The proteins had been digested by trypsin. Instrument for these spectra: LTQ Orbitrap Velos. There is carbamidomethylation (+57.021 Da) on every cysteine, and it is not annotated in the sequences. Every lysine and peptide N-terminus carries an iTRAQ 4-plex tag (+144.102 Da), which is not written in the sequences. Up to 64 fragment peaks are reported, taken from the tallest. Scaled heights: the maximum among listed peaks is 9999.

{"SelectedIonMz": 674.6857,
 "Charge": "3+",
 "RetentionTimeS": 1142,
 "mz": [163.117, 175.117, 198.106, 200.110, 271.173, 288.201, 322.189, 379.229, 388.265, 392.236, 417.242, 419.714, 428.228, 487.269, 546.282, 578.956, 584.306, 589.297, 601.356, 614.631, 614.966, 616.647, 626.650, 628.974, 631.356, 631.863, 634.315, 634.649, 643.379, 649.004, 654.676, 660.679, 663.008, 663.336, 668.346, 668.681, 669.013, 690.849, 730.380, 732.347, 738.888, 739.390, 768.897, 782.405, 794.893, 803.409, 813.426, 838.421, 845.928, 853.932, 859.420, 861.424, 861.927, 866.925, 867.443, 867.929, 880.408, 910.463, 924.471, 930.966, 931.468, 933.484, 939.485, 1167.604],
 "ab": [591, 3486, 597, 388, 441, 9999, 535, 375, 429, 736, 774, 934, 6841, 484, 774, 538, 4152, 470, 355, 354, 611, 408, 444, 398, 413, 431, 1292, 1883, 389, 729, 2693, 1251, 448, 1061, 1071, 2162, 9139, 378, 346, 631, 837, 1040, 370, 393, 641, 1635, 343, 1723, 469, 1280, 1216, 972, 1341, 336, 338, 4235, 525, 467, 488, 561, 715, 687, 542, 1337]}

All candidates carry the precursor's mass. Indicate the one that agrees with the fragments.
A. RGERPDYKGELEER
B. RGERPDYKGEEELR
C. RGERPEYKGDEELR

B - RGERPDYKGEEELR.

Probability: 0.90
Peak identities:
| m/z | ion |
|---|---|
| 288.201 | y2 |
| 669.013 | parent-NH3+++ |
| 428.228 | b6++ |
| 867.929 | b12++ |
| 584.306 | y8++ |
| 175.117 | y1 |
| 668.681 | parent-H2O+++ |
| 838.421 | b6-NH3 |
| 803.409 | b11++ |
| 861.927 | y13++ iso1 |
| 1167.604 | y8 |
| 859.420 | b12-NH3++ |
| 739.390 | b10++ iso1 |
| 861.424 | y13++ |
| 419.714 | b6-NH3++ |
| 738.888 | b10++ |
| 546.282 | y4 |
| 417.242 | y3 |
| 794.893 | b11-NH3++ |
| 732.347 | y6 |
| 322.189 | b4++ |
| 924.471 | b13++ |
| 487.269 | b3 |
| 271.173 | y2-NH3 |
| 730.380 | b10-NH3++ |